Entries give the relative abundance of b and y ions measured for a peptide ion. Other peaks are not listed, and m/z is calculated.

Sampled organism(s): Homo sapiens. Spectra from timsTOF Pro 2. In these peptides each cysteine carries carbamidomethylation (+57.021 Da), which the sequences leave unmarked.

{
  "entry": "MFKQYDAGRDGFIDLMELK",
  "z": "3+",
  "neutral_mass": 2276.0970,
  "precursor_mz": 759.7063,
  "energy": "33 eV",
  "masses": [279.116,407.211,520.280,535.270,549.263,590.800,606.777,633.364,698.333,708.822,732.879,748.391,765.364,790.393,813.360,822.877,861.475,871.925,879.419,935.954,944.940,1000.001,1008.543,1009.461,1065.565,1066.003,1073.536,1180.592,1393.714],
  "heights": [37,35,81,89,62,40,57,49,47,64,89,31,30,49,24,47,27,77,61,100,59,61,31,54,15,89,54,19,25],
  "assignment": ["b2","b3","y4","b4","b9^2","y10^2","b10^2","y5","b5","b12^2","y13^2","y6","b13^2","y14^2","b6","b14^2","y7","y15^2","b15^2","y16^2","b16^2","y17^2","y8","b17^2","y9","b18^2","y18^2","y10","y12"]
}

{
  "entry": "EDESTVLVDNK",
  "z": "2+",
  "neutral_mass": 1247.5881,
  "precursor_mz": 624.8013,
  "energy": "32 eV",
  "masses": [245.077,261.156,374.119,376.183,461.151,475.251,562.199,588.335,661.268,687.404,774.352,788.451,875.483,1004.526,1119.553],
  "heights": [22,22,10,29,7,64,22,100,13,70,11,18,23,11,18],
  "assignment": ["b2","y2","b3","y3","b4","y4","b5","y5","b6","y6","b7","y7","y8","y9","y10"]
}

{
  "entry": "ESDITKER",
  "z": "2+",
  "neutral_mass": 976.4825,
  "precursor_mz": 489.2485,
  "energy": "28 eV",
  "masses": [304.162,332.109,432.257,533.304,646.388,761.415,803.378,848.447],
  "heights": [57,32,49,100,65,48,5,38],
  "assignment": ["y2","b3","y3","y4","y5","y6","b7","y7"]
}

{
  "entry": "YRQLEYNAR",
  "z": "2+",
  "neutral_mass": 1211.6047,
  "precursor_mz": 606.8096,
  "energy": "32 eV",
  "masses": [448.230,523.262,561.314,652.305,690.357,765.389,893.448,967.463,1038.500],
  "heights": [58,63,45,100,83,80,67,53,9],
  "assignment": ["b3","y4","b4","y5","b5","y6","y7","b7","b8"]
}

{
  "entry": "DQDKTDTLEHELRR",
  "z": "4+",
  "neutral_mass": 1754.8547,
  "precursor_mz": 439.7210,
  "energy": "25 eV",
  "masses": [244.093,287.177,355.706,359.120,420.228,444.304,476.770,527.294,573.347,584.807,588.262,635.331,699.378,703.289,710.406,756.892,804.337,839.448],
  "heights": [27,40,32,37,60,12,95,83,21,72,7,100,23,23,12,19,18,11],
  "assignment": ["b2","y4^2","y5^2","b3","y6^2","y3","y7^2","y8^2","y4","y9^2","b5","y10^2","y11^2","b6","y5","y12^2","b7","y6"]
}

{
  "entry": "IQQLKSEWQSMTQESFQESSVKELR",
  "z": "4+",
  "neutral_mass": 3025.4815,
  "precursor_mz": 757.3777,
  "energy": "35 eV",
  "masses": [242.150,288.203,370.208,409.740,417.246,474.261,483.293,507.274,538.291,545.341,571.304,611.388,611.825,614.820,655.341,680.340,698.420,719.862,730.864,731.441,783.892,794.893,818.473,827.462,834.415,859.414,899.936,943.452,947.516,1007.481,1013.541,1075.574,1100.521,1141.600,1148.531,1208.558,1222.643,1228.632,1272.605,1309.675,1359.673,1438.717,1460.720,1566.776],
  "heights": [51,24,11,27,27,37,33,48,89,72,42,5,34,32,35,30,14,37,4,25,100,17,39,27,72,42,41,81,22,30,42,22,42,11,23,35,4,21,44,4,27,10,5,12],
  "assignment": ["b2","y2","b3","y7^2","y3","y8^2","b4","b8^2","y9^2","y4","b9^2","b5","y10^2","b10^2","y11^2","b11^2","b6","y12^2","b12^2","y6","y13^2","b13^2","y7","b7","y14^2","b14^2","y15^2","y16^2","y8","y17^2","b8","y9","y18^2","b9","b19^2","y20^2","y10","b10","y21^2","y11","b11","y12","b12","y13"]
}

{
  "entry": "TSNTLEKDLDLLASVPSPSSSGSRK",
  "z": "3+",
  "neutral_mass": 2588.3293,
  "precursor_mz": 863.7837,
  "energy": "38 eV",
  "masses": [403.212,495.254,517.262,544.788,559.272,588.304,615.814,621.331,623.823,646.304,672.356,707.875,708.363,751.391,774.399,805.416,850.963,892.448,972.523,989.501,1028.526,1037.045,1088.569,1117.537,1175.601,1201.132,1222.119,1230.621,1246.639,1414.742],
  "heights": [42,81,24,58,48,32,74,20,47,29,67,75,35,32,31,54,46,29,40,100,42,29,25,29,16,37,43,33,25,18],
  "assignment": ["y8^2","y10^2","b5","y11^2","b10^2","y12^2","b11^2","y6","y13^2","b6","b12^2","b13^2","y7","b14^2","b7","y8","y17^2","y9","y19^2","y10","b20^2","y20^2","y11","b10","y12","y23^2","b24^2","b11","y13","b13"]
}

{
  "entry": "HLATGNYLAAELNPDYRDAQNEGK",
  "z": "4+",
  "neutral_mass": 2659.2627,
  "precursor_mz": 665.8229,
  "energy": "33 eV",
  "masses": [251.150,379.185,423.235,435.727,447.220,471.246,480.257,540.757,575.278,594.299,598.271,646.797,757.363,760.360,824.882,860.400,870.447,895.919,917.444,952.461,1141.564,1195.534,1292.587,1406.630],
  "heights": [49,86,46,57,28,43,84,57,51,98,100,77,69,90,32,54,55,61,36,60,16,20,32,22],
  "assignment": ["b2","b7^2","b4","b8^2","y4","b9^2","b5","y9^2","y5","b6","y10^2","y11^2","b7","y13^2","y14^2","y15^2","b8","y16^2","y8","y17^2","b11","y10","y11","y12"]
}

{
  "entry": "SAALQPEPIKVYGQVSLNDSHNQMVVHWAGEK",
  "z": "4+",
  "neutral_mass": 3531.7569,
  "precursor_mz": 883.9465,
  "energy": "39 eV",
  "masses": [333.177,343.198,471.256,590.293,677.872,727.352,761.865,791.435,819.378,826.421,876.400,891.493,925.489,932.942,976.458,1035.583,1056.530,1090.021,1118.532,1239.125,1249.598,1418.714],
  "heights": [39,42,19,34,46,26,22,39,37,10,39,47,15,36,100,18,9,28,27,39,47,37],
  "assignment": ["y3","b4","b5","y5","b13^2","y6","y13^2","b15^2","y14^2","y7","y15^2","b17^2","y8","y16^2","y17^2","b10","y9","y19^2","y20^2","b23^2","y22^2","y25^2"]
}

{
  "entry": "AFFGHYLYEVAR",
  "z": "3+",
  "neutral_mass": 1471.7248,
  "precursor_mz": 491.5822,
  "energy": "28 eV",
  "masses": [345.224,457.243,474.267,525.772,554.283,560.262,627.817,637.330,701.351,723.325,750.414,836.409,913.478,1050.537,1107.558,1128.515],
  "heights": [17,10,44,22,25,6,28,54,13,7,100,22,57,5,10,3],
  "assignment": ["y3","y7^2","y4","y8^2","y9^2","b5","y10^2","y5","y11^2","b6","y6","b7","y7","y8","y9","b9"]
}

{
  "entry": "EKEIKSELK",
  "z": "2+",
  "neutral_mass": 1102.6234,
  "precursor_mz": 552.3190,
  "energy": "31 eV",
  "masses": [260.197,387.187,476.271,500.271,604.366,628.366,715.398,717.451,844.441,846.493,957.525],
  "heights": [27,40,58,71,45,100,56,27,56,44,62],
  "assignment": ["y2","b3","y4","b4","y5","b5","b6","y6","b7","y7","b8"]
}

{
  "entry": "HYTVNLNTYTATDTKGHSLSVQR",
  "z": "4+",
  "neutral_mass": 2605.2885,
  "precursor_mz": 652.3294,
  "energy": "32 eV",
  "masses": [301.130,364.690,402.177,472.235,489.278,501.246,506.288,556.812,602.362,604.291,614.326,615.289,639.809,664.849,689.394,700.368,728.373,750.892,826.453,832.424,842.416,862.418,882.947,883.474,939.969,943.463,1011.569,1112.617],
  "heights": [20,47,19,44,6,18,19,34,13,26,18,55,32,21,41,100,21,30,21,41,12,24,26,21,15,13,12,20],
  "assignment": ["b2","b6^2","b3","b8^2","y4","b4","y9^2","y10^2","y5","b10^2","y11^2","b5","b11^2","y12^2","y6","y13^2","b6","y14^2","y7","y15^2","b7","b15^2","y16^2","y8","y17^2","b8","y9","y10"]
}

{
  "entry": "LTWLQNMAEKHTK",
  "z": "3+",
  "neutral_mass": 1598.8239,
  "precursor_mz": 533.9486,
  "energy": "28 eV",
  "masses": [248.160,357.201,385.219,513.314,514.302,543.772,600.314,642.357,642.361,693.353,713.394,743.877,844.435,958.477,958.482,1086.536,1087.524,1199.620],
  "heights": [39,27,47,9,24,37,100,30,23,60,33,4,26,15,26,4,22,20],
  "assignment": ["y2","y6^2","y3","y4","b4","y9^2","y10^2","y5","b5","y11^2","y6","y12^2","y7","y8","b8","y9","b9","y10"]
}